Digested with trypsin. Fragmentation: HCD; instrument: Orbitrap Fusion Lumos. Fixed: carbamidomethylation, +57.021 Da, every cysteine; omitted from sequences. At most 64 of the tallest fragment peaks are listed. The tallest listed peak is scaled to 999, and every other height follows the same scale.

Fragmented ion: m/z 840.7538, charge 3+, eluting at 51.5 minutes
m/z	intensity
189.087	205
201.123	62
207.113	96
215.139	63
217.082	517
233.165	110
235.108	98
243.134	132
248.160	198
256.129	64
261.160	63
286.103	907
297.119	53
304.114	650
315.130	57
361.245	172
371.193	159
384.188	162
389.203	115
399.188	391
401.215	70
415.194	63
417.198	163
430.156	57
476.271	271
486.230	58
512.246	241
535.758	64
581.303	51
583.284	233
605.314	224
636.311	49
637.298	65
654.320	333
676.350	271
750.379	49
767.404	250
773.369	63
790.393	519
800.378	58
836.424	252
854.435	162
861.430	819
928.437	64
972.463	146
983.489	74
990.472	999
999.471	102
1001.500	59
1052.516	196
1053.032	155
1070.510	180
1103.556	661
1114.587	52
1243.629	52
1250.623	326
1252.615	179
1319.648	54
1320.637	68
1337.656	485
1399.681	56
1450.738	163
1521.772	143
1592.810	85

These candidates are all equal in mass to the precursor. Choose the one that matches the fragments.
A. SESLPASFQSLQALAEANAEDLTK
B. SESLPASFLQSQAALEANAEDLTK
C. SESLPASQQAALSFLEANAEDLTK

C fits best.

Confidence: confident
Assigned peaks:
  189.087 a2+
  201.123 internal SL
  207.113 internal SF-CO
  215.139 internal LT
  217.082 b2+
  233.165 internal FL-CO
  235.108 internal SF
  243.134 internal LE
  248.160 y2+
  256.129 internal PAS
  261.160 internal FL
  286.103 b3-H2O+
  297.119 internal EAN-H2O
  304.114 b3+
  315.130 internal EAN
  361.245 y3+
  384.188 internal PASQ
  389.203 a4+
  399.188 b4-H2O+
  415.194 internal ASQQ
  417.198 b4+
  430.156 internal NAED
  476.271 y4+
  512.246 internal PASQQ
  583.284 internal PASQQA
  605.314 y5+
  676.350 y6+
  773.369 y7-NH3+
  790.393 y7+
  800.378 b8+
  861.430 y8+
  928.437 b9+
  972.463 y9-H2O+
  990.472 y9+
  999.471 b10+
  1070.510 b11+
  1103.556 y10+
  1250.623 y11+
  1252.615 b13-H2O+
  1319.648 y12-H2O+
  1320.637 y12-NH3+
  1337.656 y12+
  1399.681 b14-H2O+
  1450.738 y13+
  1521.772 y14+
  1592.810 y15+